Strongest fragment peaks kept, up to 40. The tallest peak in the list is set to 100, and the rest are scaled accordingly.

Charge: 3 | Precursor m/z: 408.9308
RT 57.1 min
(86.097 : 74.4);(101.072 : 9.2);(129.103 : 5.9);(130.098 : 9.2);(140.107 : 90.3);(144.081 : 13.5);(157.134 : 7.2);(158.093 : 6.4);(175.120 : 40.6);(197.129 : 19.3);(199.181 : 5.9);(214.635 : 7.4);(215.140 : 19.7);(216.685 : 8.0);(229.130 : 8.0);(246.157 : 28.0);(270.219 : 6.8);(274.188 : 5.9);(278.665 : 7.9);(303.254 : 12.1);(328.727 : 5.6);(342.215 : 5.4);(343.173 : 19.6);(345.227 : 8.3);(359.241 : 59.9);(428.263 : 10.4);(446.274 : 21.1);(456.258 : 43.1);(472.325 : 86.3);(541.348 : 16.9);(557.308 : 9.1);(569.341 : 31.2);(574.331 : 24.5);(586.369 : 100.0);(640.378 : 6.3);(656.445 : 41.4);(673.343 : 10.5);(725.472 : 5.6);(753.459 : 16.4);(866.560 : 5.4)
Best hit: ARDLIK(prop)LLAR - strong
Modifications: propionylation on K6; Formula: C55H101N17O14; Monoisotopic mass: 1223.7714 Da; Precursor mass error: -0.7 ppm; Share of listed intensity explained: 55%; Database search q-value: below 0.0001; Protein: KRR1 small subunit processome component homolog (KRR1, Q13601); Location: 116-125; Protein's organism: Homo sapiens; Measured neutral mass: 1223.771 Da; Order not shown by the fragments: A1-D3
Peak assignments: 175.120 is y(1)+, 246.157 is y(2)+, 359.241 is y(3)+, 472.325 is y(4)+, 656.445 is y(5)+, 328.727 is y(5)++, 343.173 is b(3)+, 456.258 is b(4)+, 569.341 is b(5)+, 753.459 is b(6)+, 158.093 is y(1)-NH3+, 229.130 is y(2)-NH3+, 342.215 is y(3)-NH3+, 428.263 is a(4)+, 541.348 is a(5)+, 725.472 is a(6)+, 86.097 is Imm-L/I

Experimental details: Species: Homo sapiens. Conditions of this sample: strain: U2OS; material: cells (histone gel bands from total extract). The protein sample was treated with trypsin for digestion. Instrument: Q Exactive HF, HCD.